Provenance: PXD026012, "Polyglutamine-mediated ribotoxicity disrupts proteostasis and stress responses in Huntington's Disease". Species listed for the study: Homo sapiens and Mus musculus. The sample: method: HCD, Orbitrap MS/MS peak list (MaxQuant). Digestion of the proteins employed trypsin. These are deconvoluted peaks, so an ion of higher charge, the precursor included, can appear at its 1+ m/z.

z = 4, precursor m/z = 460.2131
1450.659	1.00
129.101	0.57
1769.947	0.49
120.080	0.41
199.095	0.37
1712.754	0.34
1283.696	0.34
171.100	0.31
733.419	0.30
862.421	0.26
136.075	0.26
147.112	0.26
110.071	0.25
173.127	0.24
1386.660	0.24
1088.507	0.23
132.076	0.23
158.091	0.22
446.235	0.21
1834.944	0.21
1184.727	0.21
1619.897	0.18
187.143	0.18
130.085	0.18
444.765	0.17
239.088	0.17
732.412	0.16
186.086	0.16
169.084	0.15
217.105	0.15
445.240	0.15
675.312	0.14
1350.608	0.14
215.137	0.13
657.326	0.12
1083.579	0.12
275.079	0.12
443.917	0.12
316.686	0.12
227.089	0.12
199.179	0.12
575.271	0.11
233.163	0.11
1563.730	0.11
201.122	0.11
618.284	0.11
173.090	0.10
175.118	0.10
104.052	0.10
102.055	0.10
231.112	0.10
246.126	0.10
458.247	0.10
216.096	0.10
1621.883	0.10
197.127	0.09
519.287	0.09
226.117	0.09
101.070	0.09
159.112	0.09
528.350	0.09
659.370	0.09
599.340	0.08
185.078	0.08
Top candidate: NC(+57.02)LTNFHGM(+15.99)DLTRDK
Match probability: 99%
Next best: none
Modified residues: carbamidomethylation on C2 and oxidation on M9 | Chemical formula: C75H120N24O26S2 | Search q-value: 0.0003 | Observed mass: 1836.823 Da
Assigned peaks: M immonium at 104.052 | H immonium at 110.071 | F immonium at 120.080 | y1-H2O at 129.101 | y1-NH3 at 130.085 | y1 at 147.112 | b2 at 275.079 | y5++ at 316.686 | y4 at 519.287 | y14+++ at 575.271 | y10++ at 618.284 | y11++ at 675.312 | y9 at 1088.507 | y12-CH4SO at 1386.660 | y12 at 1450.659 | y13 at 1563.730